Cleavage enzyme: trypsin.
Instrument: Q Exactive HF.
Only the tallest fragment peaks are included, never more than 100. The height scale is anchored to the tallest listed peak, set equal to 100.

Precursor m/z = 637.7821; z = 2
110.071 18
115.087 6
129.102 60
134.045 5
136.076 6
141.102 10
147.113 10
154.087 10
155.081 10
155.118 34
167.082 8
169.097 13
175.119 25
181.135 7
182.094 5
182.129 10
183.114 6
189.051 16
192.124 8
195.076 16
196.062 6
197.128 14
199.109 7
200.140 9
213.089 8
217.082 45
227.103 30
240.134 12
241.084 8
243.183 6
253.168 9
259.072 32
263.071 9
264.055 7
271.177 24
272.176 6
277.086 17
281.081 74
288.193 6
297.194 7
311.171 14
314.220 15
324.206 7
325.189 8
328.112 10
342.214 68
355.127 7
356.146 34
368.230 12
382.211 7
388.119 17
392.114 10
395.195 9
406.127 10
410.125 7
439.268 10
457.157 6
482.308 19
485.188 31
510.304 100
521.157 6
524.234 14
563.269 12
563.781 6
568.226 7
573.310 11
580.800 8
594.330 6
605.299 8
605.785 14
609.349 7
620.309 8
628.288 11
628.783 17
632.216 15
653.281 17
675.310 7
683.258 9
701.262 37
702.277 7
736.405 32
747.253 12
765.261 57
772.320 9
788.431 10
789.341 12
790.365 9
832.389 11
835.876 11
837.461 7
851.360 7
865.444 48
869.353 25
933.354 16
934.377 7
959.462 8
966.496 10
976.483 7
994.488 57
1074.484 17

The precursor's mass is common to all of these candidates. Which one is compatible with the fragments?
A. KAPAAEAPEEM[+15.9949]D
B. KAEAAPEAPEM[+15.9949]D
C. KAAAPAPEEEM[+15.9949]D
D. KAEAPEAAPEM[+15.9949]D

C, sequence KAAAPAPEEEM[+15.9949]D. Looking at matched b and y ions, we get 10 for A, 6 for B, 13 for C and 6 for D.

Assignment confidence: 0.99
Fragment assignments: y1 (134.045), b2-H2O (182.129), b2-NH3 (183.114), b2 (200.140), y2-CH4SO (217.082), AAP internal (240.134), a3 (243.183), b3-H2O (253.168), y2-H2O (263.071), b3 (271.177), y2 (281.081), AAAP internal (311.171), a4 (314.220), b4-H2O (324.206), b4-NH3 (325.189), b4 (342.214), PEE internal (356.146), EEM[+15.9949]-H2O internal (388.119), y3-H2O (392.114), PAPE internal (395.195), EEM[+15.9949] internal (406.127), y3 (410.125), b5 (439.268), a6 (482.308), PEEE internal (485.188), b6 (510.304), y4-H2O (521.157), PAPEE internal (524.234), precursor-CH4SO++ (605.785), precursor-H2O++ (628.783), PAPEEE internal (653.281), y6-CH4SO (701.262), b8 (736.405), y6-H2O (747.253), y6 (765.261), b9 (865.444), y8-CH4SO (869.353), y8 (933.354), a10 (966.496), b10-H2O (976.483), b10 (994.488)